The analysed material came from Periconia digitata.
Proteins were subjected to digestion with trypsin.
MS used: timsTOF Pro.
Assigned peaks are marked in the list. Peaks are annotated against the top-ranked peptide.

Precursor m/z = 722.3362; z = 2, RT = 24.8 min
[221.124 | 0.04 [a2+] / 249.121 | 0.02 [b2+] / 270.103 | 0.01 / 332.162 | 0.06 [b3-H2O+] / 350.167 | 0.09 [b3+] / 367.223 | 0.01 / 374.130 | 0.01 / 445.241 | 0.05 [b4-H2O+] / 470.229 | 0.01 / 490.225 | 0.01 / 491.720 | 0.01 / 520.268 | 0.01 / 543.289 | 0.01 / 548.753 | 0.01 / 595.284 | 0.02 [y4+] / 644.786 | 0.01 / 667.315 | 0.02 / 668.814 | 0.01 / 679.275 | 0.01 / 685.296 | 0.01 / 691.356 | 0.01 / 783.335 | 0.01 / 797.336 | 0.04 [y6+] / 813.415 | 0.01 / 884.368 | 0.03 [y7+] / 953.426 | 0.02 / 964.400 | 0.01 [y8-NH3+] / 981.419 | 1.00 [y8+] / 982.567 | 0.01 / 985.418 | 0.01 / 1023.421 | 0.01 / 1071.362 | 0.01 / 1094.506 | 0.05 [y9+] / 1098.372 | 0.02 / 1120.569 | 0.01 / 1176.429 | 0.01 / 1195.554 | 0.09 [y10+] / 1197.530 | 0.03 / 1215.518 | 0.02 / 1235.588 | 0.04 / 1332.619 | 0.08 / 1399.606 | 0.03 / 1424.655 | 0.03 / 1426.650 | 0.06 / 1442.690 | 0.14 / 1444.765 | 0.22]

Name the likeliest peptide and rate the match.
TFTLPSSDQEYR
Estimated probability: 99%

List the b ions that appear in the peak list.
b2 and b3.